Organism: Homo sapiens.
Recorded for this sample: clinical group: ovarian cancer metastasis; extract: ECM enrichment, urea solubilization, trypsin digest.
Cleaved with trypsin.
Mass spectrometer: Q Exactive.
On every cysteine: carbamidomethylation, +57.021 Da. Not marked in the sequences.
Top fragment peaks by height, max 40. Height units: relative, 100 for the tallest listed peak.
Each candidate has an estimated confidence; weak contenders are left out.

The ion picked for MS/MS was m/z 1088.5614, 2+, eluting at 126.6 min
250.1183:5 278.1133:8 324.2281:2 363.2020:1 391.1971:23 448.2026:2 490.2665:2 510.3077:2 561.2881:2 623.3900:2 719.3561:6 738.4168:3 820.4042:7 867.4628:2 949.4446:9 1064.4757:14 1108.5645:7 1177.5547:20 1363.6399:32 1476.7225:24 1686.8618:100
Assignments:
1686.86 y15+
1363.64 y12+
1476.72 y13+
391.20 b3+
1177.55 y11+
1064.48 y10+
949.44 y9+
278.11 b2+
820.40 y8+
719.36 y7+
250.12 a2+
738.42 internal PILWLN[+0.9840]
623.39 internal PILWL
448.20 y4+
510.31 internal PILW
490.27 b4+
561.29 y5+
324.23 internal PIL
363.20 a3+
Peptide: NYIVPILWLN[+0.9840]ETGTIGDEK
Posterior probability: 0.99
Lower-ranked matches: none close
Modifications: deamidation on N10
Calculated mass: 2175.1100 Da
Mass error: -0.8 ppm
Bonds covered: 12 of 18
Precursor neutral mass: 2175.108 Da
Order not fixed by the main ion series: N1-Y2, P5-I6, G13-T14, G16-K19